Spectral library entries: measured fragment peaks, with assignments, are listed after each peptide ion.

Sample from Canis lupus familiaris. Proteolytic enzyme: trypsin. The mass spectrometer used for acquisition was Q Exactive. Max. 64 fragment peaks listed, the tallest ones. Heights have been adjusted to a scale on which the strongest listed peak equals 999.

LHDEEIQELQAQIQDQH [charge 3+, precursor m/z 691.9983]
1143.618:400
1109.549:127
1107.532:224 b9+
1080.544:137 y9+
1031.548:163
1030.528:502
1000.436:134
996.476:464
994.447:999 b8+
959.505:143
950.439:317 y8-NH3+
949.438:159 y8-H2O+
910.454:143
909.434:162
865.394:454
839.401:660 y7+
838.405:279
768.362:163 y6+
752.328:174
751.339:366 y6-NH3+
737.345:718 b6+
709.352:142 a6+
640.303:443 y5+
624.261:998 b5+
606.253:199 b5-H2O+
596.273:149
527.221:300 y4+
511.180:132 int. HDEE
510.199:412 y4-NH3+
509.211:263 y4-H2O+
497.727:204 b8++
495.225:141
492.317:168
411.258:158
399.161:438 y3+
393.250:212
371.194:134 int. EIQ
366.177:205 b3+
356.229:257
353.182:145 int. EIQ-H2O
324.229:175
311.134:150
284.134:151 y2+
267.108:320 y2-NH3+
266.124:149 y2-H2O+
258.107:197 int. QE
254.149:219
251.150:385 b2+
243.147:217
242.150:299 int. IQ
241.081:203
234.122:134
226.118:245
223.155:145 a2+
211.143:365
209.092:215
200.102:285 int. QA
197.128:158
183.148:241
183.112:141
175.118:153
159.092:135
156.076:408 y1+
155.081:128
Confidence: confident, 99%

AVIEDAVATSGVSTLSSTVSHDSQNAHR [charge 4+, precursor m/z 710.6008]
1425.639:330 y13+
1338.607:177 y12+
1252.567:107
1251.579:182 y11+
1217.534:189
1180.584:119
1150.542:245 y10+
1071.510:276 y21++
1051.464:922 y9+
1035.996:254 y20++
996.484:254 b11-H2O+
985.473:318 y19++
967.453:110
965.423:250
964.436:472 y8+
941.951:368 y18++
913.435:173 y17++
870.444:118 b9+
863.906:917 y16++
855.399:204 y16-NH3++
854.907:140 y16-H2O++
846.396:273
845.895:141
838.404:109
827.375:620 y7+
826.393:105
820.390:429 y15++
769.866:493 y14++
769.407:195 b8+
713.328:999 y13++
712.348:593 y6+
704.321:122 y13-H2O++
700.358:125
698.370:323 b7+
669.808:321 y12++
626.298:263 y11++
599.301:409 b6+
575.771:127 y10++
528.266:281 b5+
526.233:189 y9++
497.254:117 y4+
486.217:237
482.721:122 y8++
461.238:105
429.197:177 int. IEDA
415.183:143 int. EDAV
397.172:107
383.216:235 y3+
358.160:290 int. IED
357.176:215 int. DAVA
316.112:298 int. EDA
312.178:175 y2+
286.138:190 int. DAV
284.196:163 b3+
284.161:124
270.144:129
258.107:166
245.076:106 int. ED
243.133:209 int. IE
228.097:143
219.148:146
215.138:184 int. TL
213.159:123 int. VI
201.122:114 int. LS
Confidence: confident, 99%